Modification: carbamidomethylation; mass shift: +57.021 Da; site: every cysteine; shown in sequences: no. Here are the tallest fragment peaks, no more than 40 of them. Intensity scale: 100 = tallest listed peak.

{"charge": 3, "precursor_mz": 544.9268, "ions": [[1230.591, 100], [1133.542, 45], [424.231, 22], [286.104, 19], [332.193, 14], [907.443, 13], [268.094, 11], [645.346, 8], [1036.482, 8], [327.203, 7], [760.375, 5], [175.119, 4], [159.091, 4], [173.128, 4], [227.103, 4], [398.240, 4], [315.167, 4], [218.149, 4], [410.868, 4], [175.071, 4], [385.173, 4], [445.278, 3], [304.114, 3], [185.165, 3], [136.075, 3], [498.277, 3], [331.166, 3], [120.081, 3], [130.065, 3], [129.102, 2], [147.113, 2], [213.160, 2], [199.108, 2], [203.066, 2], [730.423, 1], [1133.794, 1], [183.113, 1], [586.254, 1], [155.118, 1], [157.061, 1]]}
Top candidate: DSTVPPEFDFSVHR, confident
Modifications: none; Elemental formula: C73H105N19O24; Calculated mass: 1631.7580 Da; Mass error: +0.4 ppm; Share of listed intensity explained: 69%; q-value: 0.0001; Residues the ladder does not order: D1-S2, S11-H13
Explained peaks:
y1	175.119
y4	498.277
y5	645.346
y6	760.375
y7	907.443
y8	1036.482
y9	1133.542
y10	1230.591
b2	203.066
b3	304.114
b3-H2O	286.104
b4-H2O	385.173
a2	175.071
int. PE-CO	199.108
int. PE	227.103
int. PPEFD	586.254
F immonium	120.081

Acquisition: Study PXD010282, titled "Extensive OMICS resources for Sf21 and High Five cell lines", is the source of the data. Organisms in this study: Spodoptera frugiperda and Trichoplusia ni. Conditions of this sample: strain: High Five; material: cells; extract: tryptic peptides, high pH reversed-phase prefractionated; method: MaxQuant Andromeda peak list, HCD FTMS. Digestion enzyme: trypsin. Processing: isotope clusters collapsed and converted to charge 1; other peaks left as measured.